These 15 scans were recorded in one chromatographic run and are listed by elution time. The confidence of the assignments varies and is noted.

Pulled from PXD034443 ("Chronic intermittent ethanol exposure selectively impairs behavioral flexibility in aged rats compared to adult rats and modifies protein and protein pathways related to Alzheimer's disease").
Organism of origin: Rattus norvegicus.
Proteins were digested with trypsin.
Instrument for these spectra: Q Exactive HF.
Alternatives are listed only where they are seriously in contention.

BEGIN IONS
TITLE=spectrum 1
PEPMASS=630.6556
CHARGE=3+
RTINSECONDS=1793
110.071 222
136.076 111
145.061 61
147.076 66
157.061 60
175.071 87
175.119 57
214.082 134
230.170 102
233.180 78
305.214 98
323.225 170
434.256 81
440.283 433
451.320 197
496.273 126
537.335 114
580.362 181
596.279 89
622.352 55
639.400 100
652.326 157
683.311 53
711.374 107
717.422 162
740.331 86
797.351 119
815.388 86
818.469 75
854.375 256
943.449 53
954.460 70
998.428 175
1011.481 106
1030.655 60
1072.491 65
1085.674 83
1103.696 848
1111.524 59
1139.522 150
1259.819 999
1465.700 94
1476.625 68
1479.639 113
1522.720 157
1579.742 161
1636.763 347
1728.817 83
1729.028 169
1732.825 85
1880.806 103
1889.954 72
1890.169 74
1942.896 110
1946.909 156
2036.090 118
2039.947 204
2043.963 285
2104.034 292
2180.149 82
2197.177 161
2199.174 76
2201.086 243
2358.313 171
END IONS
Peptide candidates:
* (+304.21)-EW(+31.99)YQETHEK(+304.21)	0.40
Explained peaks:
ion	m/z
imm. H	110.071
y1	451.320
y2	580.362
y3	717.422
b2	652.326
imm. Y	136.076
intact tag	305.214
b3	815.388
b1	434.256
y4	818.469
parent	1889.954
b5	1072.491
b4	943.449

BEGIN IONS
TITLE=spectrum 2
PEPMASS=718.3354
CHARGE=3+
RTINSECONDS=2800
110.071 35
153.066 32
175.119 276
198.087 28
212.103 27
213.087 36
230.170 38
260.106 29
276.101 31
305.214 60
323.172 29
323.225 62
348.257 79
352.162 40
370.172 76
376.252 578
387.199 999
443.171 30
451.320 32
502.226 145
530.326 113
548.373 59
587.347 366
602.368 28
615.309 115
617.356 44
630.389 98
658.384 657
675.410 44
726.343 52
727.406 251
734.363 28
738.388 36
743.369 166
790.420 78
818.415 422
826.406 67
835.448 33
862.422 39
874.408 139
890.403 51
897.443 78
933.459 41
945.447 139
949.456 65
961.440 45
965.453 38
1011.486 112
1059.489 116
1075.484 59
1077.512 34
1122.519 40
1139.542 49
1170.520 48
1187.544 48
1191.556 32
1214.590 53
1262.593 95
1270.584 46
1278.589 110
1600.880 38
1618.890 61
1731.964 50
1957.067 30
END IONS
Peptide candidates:
* (+304.21)-APGGAC(+57.02)M(+15.99)QNAMQLDPDR via the M+1 peak	0.90
* (+304.21)-APGGAC(+57.02)MQNAM(+15.99)QLDPDR via the M+1 peak	0.05
The peaks do not settle the modification site.
Explained peaks (top candidate):
ion	m/z
y3	387.199
b5	658.384
b1	376.252
b6	818.415
b4	587.347
y1	175.119
y6	743.369
y4	502.226
y7	874.408
y8	945.447
y9	1059.489
y5	615.309
b3	530.326
b10	1278.589
a5	630.389
a1	348.257
a6	790.420
y3-NH3	370.172
intact tag	305.214
b10-CH4SO	1214.590
y6-NH3	726.343
y10-NH3	1170.520
y10	1187.544
y11-CH4SO	1270.584
b7	965.453
internal DP	213.087
internal M(+15.99)Q	276.101
internal PGGAC(+57.02)	443.171
internal MQ	260.106
internal PGG	212.103

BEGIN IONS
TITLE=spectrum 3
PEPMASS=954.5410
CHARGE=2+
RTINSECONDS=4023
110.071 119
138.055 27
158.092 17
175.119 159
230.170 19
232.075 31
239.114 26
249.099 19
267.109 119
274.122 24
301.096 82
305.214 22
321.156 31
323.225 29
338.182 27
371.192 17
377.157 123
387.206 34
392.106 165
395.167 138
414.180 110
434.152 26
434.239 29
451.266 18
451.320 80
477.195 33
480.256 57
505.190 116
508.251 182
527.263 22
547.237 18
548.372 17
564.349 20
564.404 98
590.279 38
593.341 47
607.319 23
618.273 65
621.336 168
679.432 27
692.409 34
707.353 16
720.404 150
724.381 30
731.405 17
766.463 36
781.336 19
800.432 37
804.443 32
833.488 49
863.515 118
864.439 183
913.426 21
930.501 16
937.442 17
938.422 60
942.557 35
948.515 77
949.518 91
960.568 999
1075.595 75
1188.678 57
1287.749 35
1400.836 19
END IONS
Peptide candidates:
* HEQILVLDPPSDLK(+304.21)	0.99
Explained peaks:
ion	m/z
y6	960.568
b4	508.251
b5	621.336
b6	720.404
b3	395.167
b3-H2O	377.157
imm. H	110.071
b2	267.109
y5	863.515
y2	564.404
b8 iso1	949.518
y1	451.320
b8	948.515
y7	1075.595
a4	480.256
y8	1188.678
b7	833.488
a5	593.341
y4	766.463
y6-H2O	942.557
y9	1287.749
y10-NH3^2	692.409
y3	679.432
a2	239.114
intact tag	305.214
y10	1400.836
b2-H2O	249.099
internal EQI	371.192
b8-H2O	930.501

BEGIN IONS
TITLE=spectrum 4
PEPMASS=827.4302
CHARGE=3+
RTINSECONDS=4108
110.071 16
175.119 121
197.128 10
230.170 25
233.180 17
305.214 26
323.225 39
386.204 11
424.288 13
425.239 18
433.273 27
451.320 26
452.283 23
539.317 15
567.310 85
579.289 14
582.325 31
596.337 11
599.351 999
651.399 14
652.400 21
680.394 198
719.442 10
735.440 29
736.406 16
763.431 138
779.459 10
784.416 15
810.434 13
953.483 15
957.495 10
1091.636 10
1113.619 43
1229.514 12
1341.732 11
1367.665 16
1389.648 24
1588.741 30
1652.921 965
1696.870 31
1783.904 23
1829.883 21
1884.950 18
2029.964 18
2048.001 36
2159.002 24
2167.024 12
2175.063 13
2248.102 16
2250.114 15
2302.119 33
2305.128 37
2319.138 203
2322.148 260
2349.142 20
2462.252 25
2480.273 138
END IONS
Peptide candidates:
* (+304.21)-QYTSPEEIDAQLQAEK(+304.21) with a sodium ion in place of a proton (+21.982 Da) (unlocalised)	0.40
Explained peaks:
ion	m/z
parent	2480.273
y15	2048.001
y12	1696.870
b11	1588.741
b1	433.273
y1	451.320
intact tag	305.214
b9	1389.648
y13	1783.904
b13	1829.883
y14	1884.950
b15	2029.964
b4	784.416
y3	651.399
y9	1341.732
b2	596.337
y4	779.459
y7	1091.636

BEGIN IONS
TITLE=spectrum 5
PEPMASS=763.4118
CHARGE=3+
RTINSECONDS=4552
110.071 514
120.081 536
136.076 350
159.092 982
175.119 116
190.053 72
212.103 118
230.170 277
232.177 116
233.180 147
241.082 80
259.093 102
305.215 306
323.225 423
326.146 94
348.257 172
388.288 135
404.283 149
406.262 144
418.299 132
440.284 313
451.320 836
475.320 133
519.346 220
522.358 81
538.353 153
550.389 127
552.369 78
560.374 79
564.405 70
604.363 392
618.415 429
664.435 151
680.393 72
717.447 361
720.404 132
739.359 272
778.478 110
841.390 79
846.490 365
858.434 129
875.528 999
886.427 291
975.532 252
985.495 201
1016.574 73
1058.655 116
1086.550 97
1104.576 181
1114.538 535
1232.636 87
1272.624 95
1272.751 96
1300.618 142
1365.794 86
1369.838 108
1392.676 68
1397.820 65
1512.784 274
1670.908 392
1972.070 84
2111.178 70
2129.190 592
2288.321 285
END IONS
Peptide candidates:
* (+304.21)-N(-17.03)SSYFVEWIPNNVK(+304.21)	0.70
Explained peaks:
ion	m/z
y5	875.528
imm. W	159.092
y1	451.320
imm. F	120.081
b7	1114.538
imm. Y	136.076
intact tag	305.215
b5	886.427
b4	739.359
b6	985.495
y3	664.435
b8	1300.618
a5	858.434
y2	550.389
y4	778.478
a7	1086.550
a8	1272.624
internal PNN	326.146

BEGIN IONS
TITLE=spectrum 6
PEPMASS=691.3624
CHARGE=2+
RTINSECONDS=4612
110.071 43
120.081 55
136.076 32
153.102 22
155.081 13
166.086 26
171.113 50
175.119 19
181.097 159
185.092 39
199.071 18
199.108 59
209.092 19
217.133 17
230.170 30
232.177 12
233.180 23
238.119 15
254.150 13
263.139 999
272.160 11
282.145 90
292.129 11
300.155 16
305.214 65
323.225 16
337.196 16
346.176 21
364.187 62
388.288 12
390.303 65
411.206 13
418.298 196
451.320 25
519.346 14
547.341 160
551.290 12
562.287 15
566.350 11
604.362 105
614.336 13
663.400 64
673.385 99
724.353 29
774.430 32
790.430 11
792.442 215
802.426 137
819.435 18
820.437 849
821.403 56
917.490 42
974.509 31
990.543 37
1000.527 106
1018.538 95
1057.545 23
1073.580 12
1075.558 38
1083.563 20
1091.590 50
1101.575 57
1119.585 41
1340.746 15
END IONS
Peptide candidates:
* (+304.21)-IEGSEPTTPF	0.99
Explained peaks:
ion	m/z
y2	263.139
b5	820.437
a5	792.442
b1	418.298
b2	547.341
internal PT-H2O	181.097
b5-H2O	802.426
b7-H2O	1000.527
b3	604.362
b4-H2O	673.385
b7	1018.538
internal PTT-H2O	282.145
intact tag	305.214
a1	390.303
y3	364.187
internal PT	199.108
b8-H2O	1101.575
imm. F	120.081
internal PT-CO	171.113
a8	1091.590
b6	917.490
b8	1119.585
a7	990.543
y1	166.086
y3-H2O	346.176
internal PTT	300.155
y5	562.287
a2	519.346

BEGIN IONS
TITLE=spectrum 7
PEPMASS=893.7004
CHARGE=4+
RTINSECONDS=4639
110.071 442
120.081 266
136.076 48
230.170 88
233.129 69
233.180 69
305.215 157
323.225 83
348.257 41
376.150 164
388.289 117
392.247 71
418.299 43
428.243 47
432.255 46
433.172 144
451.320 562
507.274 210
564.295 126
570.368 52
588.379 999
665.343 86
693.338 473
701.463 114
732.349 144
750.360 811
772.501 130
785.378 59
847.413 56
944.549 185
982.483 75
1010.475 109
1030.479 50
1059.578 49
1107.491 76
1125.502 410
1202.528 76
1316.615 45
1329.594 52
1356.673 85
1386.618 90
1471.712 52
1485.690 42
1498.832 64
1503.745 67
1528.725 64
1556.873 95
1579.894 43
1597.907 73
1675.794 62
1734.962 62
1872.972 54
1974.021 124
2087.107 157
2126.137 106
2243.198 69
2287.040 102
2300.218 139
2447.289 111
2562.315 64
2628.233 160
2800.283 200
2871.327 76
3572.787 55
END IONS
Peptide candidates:
* (+304.21)-SDGEGPYDFGGVLTNSNRDIIN(+0.98)GDAIHK(+304.21) via the M+1 peak	0.90
Explained peaks:
ion	m/z
y2	588.379
b5	750.360
y1	451.320
b4	693.338
imm. H	110.071
b8	1125.502
imm. F	120.081
b2	507.274
y6	944.549
internal PYD	376.150
intact tag	305.215
internal GPYD	433.172
b5-H2O	732.349
y4	772.501
b3	564.295
y3	701.463
b7	1010.475
y11	1556.873
b11	1386.618
a4	665.343
b8-H2O	1107.491
a7	982.483
b1	392.247
b6	847.413
y2-H2O	570.368
b10	1329.594
y7	1059.578
imm. Y	136.076
b12	1485.690

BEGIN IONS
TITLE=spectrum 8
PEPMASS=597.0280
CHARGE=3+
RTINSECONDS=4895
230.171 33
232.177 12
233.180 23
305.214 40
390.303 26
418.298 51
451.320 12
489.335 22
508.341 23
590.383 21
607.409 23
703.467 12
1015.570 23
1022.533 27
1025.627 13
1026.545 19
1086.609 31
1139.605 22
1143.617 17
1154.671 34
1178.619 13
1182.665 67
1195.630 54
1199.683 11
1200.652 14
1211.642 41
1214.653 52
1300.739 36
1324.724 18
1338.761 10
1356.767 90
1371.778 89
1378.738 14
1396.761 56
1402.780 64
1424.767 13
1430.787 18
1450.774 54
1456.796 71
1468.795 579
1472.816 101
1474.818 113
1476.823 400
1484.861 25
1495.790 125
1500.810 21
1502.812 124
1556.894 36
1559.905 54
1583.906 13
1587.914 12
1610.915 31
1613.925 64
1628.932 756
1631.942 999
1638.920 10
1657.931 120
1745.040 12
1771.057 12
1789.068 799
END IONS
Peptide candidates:
* (+304.21)-IATLASGLEVGK(+304.21) plus a sodium ion in place of a proton (+21.982 Da), site not determined	0.40
Explained peaks:
ion	m/z
parent	1789.068
y11	1371.778
b9	1182.665
b1	418.298
intact tag	305.214
y10	1300.739
a9	1154.671
y8	1086.609
a1	390.303
y2	508.341
y7	1015.570
y3	607.409
b2	489.335
b3	590.383
b4	703.467
y1	451.320
y9	1199.683
b11	1338.761

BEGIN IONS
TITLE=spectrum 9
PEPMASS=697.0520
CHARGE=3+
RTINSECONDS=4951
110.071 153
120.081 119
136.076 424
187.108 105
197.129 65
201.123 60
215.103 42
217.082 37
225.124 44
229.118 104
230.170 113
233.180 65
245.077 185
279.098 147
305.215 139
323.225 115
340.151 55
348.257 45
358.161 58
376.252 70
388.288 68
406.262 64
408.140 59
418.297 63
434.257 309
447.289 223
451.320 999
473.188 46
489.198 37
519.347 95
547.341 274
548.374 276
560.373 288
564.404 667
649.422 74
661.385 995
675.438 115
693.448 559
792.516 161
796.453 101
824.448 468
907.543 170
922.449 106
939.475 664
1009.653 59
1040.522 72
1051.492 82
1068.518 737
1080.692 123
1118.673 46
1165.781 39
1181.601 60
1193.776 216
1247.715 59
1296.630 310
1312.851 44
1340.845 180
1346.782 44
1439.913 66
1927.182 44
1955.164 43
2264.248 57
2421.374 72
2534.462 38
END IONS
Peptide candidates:
* (+304.21)-ELNYDELDVELK(+304.21) via the M+1 peak	0.99
Explained peaks:
ion	m/z
y1	451.320
b3	661.385
b6	1068.518
y2	564.404
b5	939.475
y3	693.448
b4	824.448
imm. Y	136.076
b8	1296.630
b1	434.257
b2	547.341
internal DE	245.077
y5	907.543
y4	792.516
internal YD	279.098
intact tag	305.215
y3-H2O	675.438
b5-NH3	922.449
internal DV-CO	187.108
internal LD	229.118
a4	796.453
a2	519.347
b6-NH3	1051.492
a6	1040.522
a1	406.262
b7	1181.601
internal LD-CO	201.123
internal YDE	408.140
internal DEL	358.161
internal DEL-H2O	340.151
internal DELD	473.188
internal DV	215.103
internal DE-CO	217.082

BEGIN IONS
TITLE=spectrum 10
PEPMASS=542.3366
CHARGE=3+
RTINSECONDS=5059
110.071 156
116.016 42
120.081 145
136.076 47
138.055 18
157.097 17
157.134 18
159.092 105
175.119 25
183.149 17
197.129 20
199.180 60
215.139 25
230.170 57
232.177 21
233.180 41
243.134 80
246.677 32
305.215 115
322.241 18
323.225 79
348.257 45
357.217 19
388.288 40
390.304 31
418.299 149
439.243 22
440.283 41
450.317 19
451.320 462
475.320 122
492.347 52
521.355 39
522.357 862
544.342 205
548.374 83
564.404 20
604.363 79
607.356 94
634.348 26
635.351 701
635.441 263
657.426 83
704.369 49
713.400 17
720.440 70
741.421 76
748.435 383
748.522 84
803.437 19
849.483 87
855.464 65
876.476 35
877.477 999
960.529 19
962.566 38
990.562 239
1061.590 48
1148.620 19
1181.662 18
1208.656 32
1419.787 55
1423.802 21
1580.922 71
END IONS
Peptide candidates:
* (+304.21)-LGC(+57.02)LELIAK(+304.21)	0.99
Explained peaks:
ion	m/z
b5	877.477
y2	522.357
b3	635.351
y1	451.320
b4	748.435
y3	635.441
b6	990.562
b1	418.299
b2	475.320
intact tag	305.215
a3	607.356
a5	849.483
y4	748.522
internal LE	243.134
a4	720.440
a6	962.566
a1	390.304
internal LE-CO	215.139

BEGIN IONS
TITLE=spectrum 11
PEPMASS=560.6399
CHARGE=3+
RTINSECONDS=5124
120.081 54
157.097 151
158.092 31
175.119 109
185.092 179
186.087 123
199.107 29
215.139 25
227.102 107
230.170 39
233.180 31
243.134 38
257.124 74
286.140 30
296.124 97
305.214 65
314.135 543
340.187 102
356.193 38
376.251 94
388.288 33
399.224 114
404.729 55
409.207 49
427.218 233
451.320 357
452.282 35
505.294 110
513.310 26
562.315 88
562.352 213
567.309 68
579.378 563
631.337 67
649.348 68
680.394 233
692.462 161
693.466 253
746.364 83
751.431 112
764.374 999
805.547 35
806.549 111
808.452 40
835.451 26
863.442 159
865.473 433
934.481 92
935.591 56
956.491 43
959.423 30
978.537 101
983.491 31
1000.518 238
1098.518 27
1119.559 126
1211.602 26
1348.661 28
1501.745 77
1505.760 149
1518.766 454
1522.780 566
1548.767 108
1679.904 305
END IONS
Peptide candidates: unidentified

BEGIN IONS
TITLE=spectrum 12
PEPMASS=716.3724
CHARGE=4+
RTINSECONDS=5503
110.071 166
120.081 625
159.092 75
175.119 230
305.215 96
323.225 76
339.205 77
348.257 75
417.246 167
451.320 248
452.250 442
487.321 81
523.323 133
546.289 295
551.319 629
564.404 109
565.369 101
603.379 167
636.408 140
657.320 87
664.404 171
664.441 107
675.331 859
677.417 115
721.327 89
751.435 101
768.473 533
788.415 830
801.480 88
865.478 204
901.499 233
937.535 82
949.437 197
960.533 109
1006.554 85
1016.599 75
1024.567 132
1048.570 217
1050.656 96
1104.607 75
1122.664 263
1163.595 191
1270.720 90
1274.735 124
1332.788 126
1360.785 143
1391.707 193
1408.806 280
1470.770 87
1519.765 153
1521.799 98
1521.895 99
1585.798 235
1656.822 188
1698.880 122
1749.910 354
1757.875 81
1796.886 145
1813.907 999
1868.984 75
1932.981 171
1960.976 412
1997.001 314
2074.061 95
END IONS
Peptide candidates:
* (+304.21)-M(+15.99)VISNPAATHQDIDFLIEEIER via the M+1 peak	0.99
Explained peaks:
ion	m/z
b14	1813.907
y5	675.331
y6	788.415
b2	551.319
imm. F	120.081
b1	452.250
b15	1960.976
b14-CH4SO	1749.910
y17	1997.001
y4	546.289
b12	1585.798
y7	901.499
y1	175.119
y8	1048.570
b5	865.478
y11	1391.707
y9	1163.595
y13	1656.822
b3	664.404
a15	1932.981
y3	417.246
imm. H	110.071
y12	1519.765
b14-NH3	1796.886
a3	636.408
a2	523.323
b13	1698.880
b4	751.435
b12-CH4SO	1521.799
intact tag	305.215
b16	2074.061
b5-CH4SO	801.480
y5-H2O	657.320
b11	1470.770
y14	1757.875
b2-CH4SO	487.321
b8	1104.607

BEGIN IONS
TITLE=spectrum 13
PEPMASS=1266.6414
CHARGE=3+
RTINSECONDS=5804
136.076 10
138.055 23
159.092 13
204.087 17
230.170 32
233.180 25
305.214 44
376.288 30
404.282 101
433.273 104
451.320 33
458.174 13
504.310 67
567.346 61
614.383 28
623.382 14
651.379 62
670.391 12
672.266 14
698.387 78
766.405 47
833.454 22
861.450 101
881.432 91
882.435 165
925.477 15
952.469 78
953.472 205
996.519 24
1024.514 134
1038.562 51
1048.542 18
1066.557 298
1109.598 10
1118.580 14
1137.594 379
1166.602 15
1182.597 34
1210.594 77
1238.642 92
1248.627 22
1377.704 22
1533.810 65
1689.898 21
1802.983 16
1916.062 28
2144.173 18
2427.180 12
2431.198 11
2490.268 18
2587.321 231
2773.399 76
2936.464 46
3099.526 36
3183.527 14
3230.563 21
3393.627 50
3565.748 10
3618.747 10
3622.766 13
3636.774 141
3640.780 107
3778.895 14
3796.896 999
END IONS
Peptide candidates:
* (+304.21)-VYMYYWPGC(+57.02)EVEILGVRPTYC(+57.02)LEYK(+304.21) via the M+1 peak	0.99
Explained peaks:
ion	m/z
parent	3796.896
y19	2587.321
b5	1024.514
b4	861.450
b1	404.282
b3	698.387
b6	1210.594
y20	2773.399
y9	1533.810
b2	567.346
y24	3393.627
y21	2936.464
intact tag	305.214
y22	3099.526
a6	1182.597
y1	451.320
a1	376.288
y2	614.383
y13	1916.062
a5	996.519
a4	833.454
y8	1377.704
y11	1689.898
y23	3230.563
y18	2490.268
y15	2144.173
y12	1802.983
b23	3183.527
internal PGC(+57.02)EVE	672.266
imm. W	159.092
internal YMY	458.174
a3	670.391
imm. Y	136.076

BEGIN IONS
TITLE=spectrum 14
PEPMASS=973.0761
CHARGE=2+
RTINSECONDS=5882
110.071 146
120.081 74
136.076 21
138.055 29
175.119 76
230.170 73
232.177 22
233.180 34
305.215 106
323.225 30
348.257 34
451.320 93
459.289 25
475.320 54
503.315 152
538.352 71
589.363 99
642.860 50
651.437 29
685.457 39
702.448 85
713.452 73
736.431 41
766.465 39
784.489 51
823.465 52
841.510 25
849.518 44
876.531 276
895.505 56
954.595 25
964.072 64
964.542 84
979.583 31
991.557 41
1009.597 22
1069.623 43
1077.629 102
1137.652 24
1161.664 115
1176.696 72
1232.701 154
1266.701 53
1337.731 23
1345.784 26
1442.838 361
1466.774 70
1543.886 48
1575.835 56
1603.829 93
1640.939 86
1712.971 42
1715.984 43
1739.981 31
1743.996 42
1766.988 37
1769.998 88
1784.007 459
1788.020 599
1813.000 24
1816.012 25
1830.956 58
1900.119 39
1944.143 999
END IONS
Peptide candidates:
* (+304.21)-PTPIAGLDNTILFLR	0.99
Explained peaks:
ion	m/z
y13	1442.838
y7	876.531
y11	1232.701
b2	503.315
y10	1161.664
intact tag	305.215
y1	175.119
imm. F	120.081
b4	713.452
parent-H2O^2	964.072
a2	475.320
b10-H2O	1266.701
b5	784.489
y14	1543.886
b8	1069.623
y8	991.557
a4	685.457
y12	1345.784
b6	841.510
b7	954.595

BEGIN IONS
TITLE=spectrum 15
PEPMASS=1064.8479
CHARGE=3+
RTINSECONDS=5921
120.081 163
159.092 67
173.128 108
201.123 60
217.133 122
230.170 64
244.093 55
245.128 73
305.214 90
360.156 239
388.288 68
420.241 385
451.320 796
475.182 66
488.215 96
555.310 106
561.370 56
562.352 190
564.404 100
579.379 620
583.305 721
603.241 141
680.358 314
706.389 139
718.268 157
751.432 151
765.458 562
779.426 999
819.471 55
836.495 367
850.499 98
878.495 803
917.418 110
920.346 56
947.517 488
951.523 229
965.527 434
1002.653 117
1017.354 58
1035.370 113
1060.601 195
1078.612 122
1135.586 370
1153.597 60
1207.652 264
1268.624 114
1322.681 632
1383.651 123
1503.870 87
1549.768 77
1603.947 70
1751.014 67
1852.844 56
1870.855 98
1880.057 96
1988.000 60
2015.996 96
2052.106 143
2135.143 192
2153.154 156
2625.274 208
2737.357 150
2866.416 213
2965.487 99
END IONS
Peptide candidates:
* (+304.21)-DYPVVSIEDPFDQDDW(+15.99)DAWQK(+304.21)	0.90
Explained peaks:
ion	m/z
b4	779.426
b5	878.495
y1	451.320
b2	583.305
b9	1322.681
y2	579.379
y3	765.458
b6-H2O	947.517
b6	965.527
b1	420.241
y6-H2O	1135.586
y4	836.495
b3	680.358
b8	1207.652
internal DPF	360.156
y5	951.523
b7-H2O	1060.601
y2-NH3	562.352
imm. F	120.081
internal PFDQDD	718.268
a4	751.432
internal PFDQD	603.241
y8	1383.651
b7	1078.612
internal PF-CO	217.133
y7	1268.624
internal SI-CO	173.128
a2	555.310
y12	1870.855
a5	850.499
internal PFDQ	488.215
intact tag	305.214
internal PF	245.128
imm. W	159.092
internal DPFD	475.182
internal SI	201.123
y6	1153.597
y12-H2O	1852.844
y2-H2O	561.370
internal DQ	244.093
y4-NH3	819.471